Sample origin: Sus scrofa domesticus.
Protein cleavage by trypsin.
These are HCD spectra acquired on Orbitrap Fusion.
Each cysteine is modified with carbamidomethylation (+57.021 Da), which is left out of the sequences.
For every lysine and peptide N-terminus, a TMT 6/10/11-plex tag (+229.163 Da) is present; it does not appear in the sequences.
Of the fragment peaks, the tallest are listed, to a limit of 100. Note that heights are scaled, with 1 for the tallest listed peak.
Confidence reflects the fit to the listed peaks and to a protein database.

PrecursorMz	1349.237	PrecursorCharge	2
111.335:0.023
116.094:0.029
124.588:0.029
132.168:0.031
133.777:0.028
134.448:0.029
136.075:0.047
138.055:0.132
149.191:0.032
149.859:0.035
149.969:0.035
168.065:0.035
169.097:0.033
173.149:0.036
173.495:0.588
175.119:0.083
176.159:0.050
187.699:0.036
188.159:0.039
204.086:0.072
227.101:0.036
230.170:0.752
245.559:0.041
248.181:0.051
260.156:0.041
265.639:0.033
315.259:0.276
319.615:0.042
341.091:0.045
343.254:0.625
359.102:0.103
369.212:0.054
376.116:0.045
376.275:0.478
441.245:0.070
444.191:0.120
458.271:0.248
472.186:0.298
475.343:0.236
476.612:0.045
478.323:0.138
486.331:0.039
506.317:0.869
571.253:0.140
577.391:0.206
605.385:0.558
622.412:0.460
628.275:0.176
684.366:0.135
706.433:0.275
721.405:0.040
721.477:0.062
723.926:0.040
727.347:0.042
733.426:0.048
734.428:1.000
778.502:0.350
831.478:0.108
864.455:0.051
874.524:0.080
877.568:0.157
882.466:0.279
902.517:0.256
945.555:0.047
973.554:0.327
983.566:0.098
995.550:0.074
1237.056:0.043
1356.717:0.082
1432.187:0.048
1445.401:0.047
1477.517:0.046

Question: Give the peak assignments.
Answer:
| m/z | ion |
|---|---|
| 175.119 | y_1+ |
| 458.271 | y_4+ |
| 684.366 | y_6+ |
| 882.466 | y_8+ |
| 995.550 | y_9+ |
| 1356.717 | y_12+ |
| 343.254 | b_1+ |
| 506.317 | b_2+ |
| 605.385 | b_3+ |
| 734.428 | b_4+ |
| 831.478 | b_5+ |
| 902.517 | b_6+ |
| 973.554 | b_7+ |
| 441.245 | y_4-NH3+ |
| 864.455 | y_8-H2O+ |
| 315.259 | a_1+ |
| 478.323 | a_2+ |
| 577.391 | a_3+ |
| 706.433 | a_4+ |
| 874.524 | a_6+ |
| 945.555 | a_7+ |
| 169.097 | int(PA) |
| 227.101 | int(EP) |
| 369.212 | int(APLS) |
| 136.075 | imm(Y) |
| 230.170 | tag ion |

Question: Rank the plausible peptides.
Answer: LYVEPAAPLSAPTYIPTPEPVSR
Conf.: very strong

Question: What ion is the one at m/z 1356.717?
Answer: Ion: y_12+. m/z: 1356.717. Corresponds to the last 12 residues (PTYIPTPEPVSR), charge 1+.

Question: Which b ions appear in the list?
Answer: b1, b2, b3, b4, b5, b6 and b7.

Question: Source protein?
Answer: Titin (A0A8D0P1X1), residues 1334 to 1356; it is shared, with other genes numbering 31.